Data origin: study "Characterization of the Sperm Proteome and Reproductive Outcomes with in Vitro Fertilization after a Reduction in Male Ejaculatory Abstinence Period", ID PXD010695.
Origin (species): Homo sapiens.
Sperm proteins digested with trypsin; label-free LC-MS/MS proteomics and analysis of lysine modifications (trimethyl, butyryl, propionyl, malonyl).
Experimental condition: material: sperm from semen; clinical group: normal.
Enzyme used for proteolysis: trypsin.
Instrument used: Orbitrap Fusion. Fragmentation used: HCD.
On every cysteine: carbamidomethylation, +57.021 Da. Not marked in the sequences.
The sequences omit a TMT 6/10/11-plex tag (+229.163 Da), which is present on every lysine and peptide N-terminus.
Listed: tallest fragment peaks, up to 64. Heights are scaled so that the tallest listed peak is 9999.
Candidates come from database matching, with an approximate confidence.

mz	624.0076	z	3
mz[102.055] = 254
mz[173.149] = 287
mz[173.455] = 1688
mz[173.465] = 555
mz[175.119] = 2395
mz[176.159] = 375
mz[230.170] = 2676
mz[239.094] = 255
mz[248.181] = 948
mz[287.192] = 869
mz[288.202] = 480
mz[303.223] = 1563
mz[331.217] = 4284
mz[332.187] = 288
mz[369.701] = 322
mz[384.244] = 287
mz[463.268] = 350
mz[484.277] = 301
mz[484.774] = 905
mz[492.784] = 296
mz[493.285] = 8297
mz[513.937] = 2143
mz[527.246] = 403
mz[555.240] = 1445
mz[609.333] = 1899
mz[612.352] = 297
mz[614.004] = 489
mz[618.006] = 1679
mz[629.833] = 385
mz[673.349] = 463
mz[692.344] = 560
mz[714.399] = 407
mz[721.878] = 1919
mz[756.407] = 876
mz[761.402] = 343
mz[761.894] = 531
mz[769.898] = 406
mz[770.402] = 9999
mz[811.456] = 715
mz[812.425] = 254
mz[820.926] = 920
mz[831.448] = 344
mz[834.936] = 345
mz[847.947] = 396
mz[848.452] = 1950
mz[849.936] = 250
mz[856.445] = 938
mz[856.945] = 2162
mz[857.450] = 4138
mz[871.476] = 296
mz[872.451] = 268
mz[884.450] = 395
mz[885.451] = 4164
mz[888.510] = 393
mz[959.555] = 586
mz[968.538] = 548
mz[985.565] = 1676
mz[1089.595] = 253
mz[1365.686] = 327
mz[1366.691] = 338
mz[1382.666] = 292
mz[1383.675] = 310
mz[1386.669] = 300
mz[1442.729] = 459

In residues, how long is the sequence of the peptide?
The peptide has 14 residues.

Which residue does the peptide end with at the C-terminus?
Arginine, i.e. R.

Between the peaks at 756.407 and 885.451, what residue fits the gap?
gap=129.044; residue=glutamate (E); residue mass=129.043

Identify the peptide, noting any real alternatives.
  TPPSSGEPPKSGDR (99%)

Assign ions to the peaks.
102.055 is E immonium, 175.119 is y1, 230.170 is whole tag, 303.223 is a1, 331.217 is b1, 484.277 is y7-H2O(2+), 484.774 is y7-NH3(2+), 493.285 is y7(2+), 513.937 is y13(3+), 555.240 is PPSSGE internal, 612.352 is b4, 618.006 is p-H2O(3+), 629.833 is y10(2+), 673.349 is y11(2+), 714.399 is PKSGD internal, 721.878 is y12(2+), 756.407 is b6, 761.402 is y13-H2O(2+), 761.894 is y13-NH3(2+), 770.402 is y13(2+), 811.456 is PPKSGD internal, 848.452 is b13(2+), 871.476 is y6-NH3, 885.451 is b7, 888.510 is y6, 968.538 is y7-NH3, 985.565 is y7